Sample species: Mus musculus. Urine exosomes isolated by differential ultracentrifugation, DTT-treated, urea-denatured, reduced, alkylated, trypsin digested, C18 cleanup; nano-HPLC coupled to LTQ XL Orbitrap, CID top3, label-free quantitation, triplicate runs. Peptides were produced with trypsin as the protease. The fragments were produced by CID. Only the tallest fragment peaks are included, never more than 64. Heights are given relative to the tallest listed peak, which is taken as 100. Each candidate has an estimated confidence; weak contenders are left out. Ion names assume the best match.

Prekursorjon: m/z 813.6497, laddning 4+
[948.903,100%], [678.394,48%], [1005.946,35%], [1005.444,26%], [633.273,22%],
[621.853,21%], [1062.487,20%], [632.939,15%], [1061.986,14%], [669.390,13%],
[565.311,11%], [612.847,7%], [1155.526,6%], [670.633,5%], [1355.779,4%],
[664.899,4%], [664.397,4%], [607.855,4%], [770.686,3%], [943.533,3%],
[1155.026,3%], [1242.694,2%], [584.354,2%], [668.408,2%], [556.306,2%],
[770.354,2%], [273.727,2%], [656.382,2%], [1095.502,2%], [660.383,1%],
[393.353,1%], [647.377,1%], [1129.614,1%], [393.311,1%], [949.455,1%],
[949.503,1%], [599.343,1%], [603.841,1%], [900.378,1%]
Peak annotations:
900.378	y16^2
948.903	y17^2
632.939	y17^3
1005.444	y18^2
670.633	y18^3
1061.986	y19^2
1155.026	y20^2
770.354	y20^3
668.408	b6
943.533	b8
1129.614	b9
565.311	b9^2
1242.694	b10
621.853	b10^2
1355.779	b11
678.394	b11^2
556.306	b9-H2O^2
612.847	b10-H2O^2
669.390	b11-H2O^2
633.273	y17^3 isotope
770.686	y20^3 isotope
1005.946	y18^2 isotope
1062.487	y19^2 isotope
1155.526	y20^2 isotope
Suggested sequence: LRTSPIFQWLIPDSADTTVTSTHC[+57.0215]AYDR
ID confidence: 0.60
Other candidates: none